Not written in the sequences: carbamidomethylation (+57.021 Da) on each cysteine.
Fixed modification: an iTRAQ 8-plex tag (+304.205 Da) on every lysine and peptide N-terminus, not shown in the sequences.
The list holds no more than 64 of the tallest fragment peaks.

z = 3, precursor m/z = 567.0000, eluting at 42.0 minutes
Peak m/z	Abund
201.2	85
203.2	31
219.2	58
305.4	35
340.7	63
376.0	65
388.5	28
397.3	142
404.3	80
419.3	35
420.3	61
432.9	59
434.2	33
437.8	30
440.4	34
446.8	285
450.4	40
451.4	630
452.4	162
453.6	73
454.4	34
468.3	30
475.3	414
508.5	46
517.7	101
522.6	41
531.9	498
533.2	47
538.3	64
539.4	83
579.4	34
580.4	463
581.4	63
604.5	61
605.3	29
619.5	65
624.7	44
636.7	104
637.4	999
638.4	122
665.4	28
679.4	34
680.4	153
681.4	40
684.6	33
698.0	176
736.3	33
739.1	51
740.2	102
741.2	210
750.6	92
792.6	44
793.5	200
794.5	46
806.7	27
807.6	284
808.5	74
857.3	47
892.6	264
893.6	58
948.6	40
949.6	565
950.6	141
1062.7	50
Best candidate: EVM(+15.99)IVGIGEK
Match confidence: 99%
Bonds covered: 7 of 9 | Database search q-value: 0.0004 | Measured neutral mass: 1697.978 Da | Order not shown by the fragments: E1-M3
Identified fragments:
| m/z | ion |
|---|---|
| 637.4 | y3 |
| 451.4 | y1 |
| 949.6 | b6 |
| 531.9 | b7²⁺ |
| 580.4 | y2 |
| 475.3 | b6²⁺ |
| 446.8 | b5²⁺ |
| 807.6 | y5 |
| 892.6 | b5 |
| 793.5 | b4 |
| 452.4 | y1 M+1 |
| 680.4 | b3 |
| 397.3 | b4²⁺ |
| 950.6 | b6 M+1 |
| 638.4 | y3 M+1 |
| 750.6 | y4 |
| 404.3 | y5²⁺ |
| 808.5 | y5 M+1 |
| 619.5 | y3-H2O |
| 581.4 | y2 M+1 |
| 893.6 | b5 M+1 |
| 1062.7 | b7 |
| 794.5 | b4 M+1 |
| 681.4 | b3 M+1 |
| 437.8 | b5-H2O²⁺ |

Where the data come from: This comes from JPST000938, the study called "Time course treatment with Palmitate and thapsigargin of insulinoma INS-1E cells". The specimen is from Rattus rattus. Conditions of this sample: material: INS-1E insulinoma cells; strain: INS-1E. The proteins underwent trypsin digestion. Instrument: LTQ Orbitrap Velos, CID. Low-resolution MS/MS; allow 0.5 m/z on fragment masses.